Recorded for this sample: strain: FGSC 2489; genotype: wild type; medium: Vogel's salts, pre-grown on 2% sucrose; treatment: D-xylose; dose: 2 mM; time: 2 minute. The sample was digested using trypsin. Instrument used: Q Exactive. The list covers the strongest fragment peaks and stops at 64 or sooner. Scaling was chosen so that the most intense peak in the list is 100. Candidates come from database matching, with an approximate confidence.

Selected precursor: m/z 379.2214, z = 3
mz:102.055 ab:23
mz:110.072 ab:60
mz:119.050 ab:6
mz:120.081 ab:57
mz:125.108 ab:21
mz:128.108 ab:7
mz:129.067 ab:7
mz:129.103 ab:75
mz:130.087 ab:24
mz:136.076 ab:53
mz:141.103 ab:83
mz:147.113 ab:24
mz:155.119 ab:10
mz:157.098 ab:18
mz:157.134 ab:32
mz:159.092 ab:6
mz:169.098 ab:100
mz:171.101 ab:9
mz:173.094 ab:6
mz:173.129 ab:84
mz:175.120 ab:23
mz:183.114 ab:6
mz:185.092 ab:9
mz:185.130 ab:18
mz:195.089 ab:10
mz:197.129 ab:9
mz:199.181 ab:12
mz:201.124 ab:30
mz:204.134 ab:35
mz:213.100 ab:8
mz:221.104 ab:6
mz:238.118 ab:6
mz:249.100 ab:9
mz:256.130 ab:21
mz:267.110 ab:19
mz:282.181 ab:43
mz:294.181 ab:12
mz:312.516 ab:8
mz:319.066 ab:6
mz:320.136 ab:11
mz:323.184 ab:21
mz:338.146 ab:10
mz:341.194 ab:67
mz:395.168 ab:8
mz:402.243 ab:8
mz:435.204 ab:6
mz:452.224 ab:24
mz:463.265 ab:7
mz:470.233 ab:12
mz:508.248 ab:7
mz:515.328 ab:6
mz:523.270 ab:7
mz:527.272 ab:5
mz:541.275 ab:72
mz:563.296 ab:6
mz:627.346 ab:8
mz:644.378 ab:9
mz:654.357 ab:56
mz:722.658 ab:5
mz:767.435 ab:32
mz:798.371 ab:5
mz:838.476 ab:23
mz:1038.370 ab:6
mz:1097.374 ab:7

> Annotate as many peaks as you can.
147.113: y1 +K
204.134: y2 +G
341.194: y3 +H
171.101: y3²⁺
470.233: y4 +E
541.275: y5 +A
654.357: y6 +I
767.435: y7 +L
838.476: y8 +A
312.516: y9³⁺ +P
201.124: b2 +LS
129.103: y1-H2O
130.087: y1-NH3
323.184: y3-H2O
452.224: y4-H2O
523.270: y5-H2O
183.114: b2-H2O
173.129: a2
238.118: int SPA-H2O
256.130: int SPA
282.181: int PAL
320.136: int AEH-H2O
338.146: int AEH
395.168: int AEHG
102.055: Imm-E
110.072: Imm-H

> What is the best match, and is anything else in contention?
1. LSPALIAEHGK | 99%